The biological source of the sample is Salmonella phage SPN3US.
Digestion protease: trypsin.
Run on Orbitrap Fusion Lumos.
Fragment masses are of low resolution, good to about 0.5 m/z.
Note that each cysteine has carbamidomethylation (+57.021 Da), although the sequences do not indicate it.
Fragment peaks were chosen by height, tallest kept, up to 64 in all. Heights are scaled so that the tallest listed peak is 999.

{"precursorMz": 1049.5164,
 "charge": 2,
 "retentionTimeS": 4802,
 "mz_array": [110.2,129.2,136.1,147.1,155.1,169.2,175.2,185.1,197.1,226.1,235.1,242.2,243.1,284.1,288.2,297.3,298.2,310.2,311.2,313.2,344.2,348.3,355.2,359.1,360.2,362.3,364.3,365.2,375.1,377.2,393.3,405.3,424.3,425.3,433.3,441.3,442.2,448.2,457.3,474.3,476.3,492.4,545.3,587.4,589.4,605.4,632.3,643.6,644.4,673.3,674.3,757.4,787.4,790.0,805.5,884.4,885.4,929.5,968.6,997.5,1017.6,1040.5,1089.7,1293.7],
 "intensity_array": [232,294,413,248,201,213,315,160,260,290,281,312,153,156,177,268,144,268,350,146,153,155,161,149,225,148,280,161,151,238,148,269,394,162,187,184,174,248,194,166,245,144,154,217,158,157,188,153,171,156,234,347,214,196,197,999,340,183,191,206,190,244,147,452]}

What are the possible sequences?
AGLYAESLPAQLPHLTACGE
Confidence in the match: 99%

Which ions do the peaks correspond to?
y3 365.2
y7 787.4
y8 884.4
y9 997.5
y12 1293.7
b2 129.2
b3 242.2
b4 405.3
b5 476.3
b6 605.4
b8 805.5
y6-H2O 632.3
b6-H2O 587.4
b7-H2O 674.3
a4 377.2
a5 448.2
parent-H2O^2+ 1040.5
H immonium 110.2
Y immonium 136.1
y8 isotope 885.4

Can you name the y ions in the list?
y3, y7, y8, y9 and y12.

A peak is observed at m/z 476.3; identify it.
It is b5 at m/z 476.3: the first 5 residues (AGLYA), charge 1+.

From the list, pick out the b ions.
b2, b3, b4, b5, b6 and b8.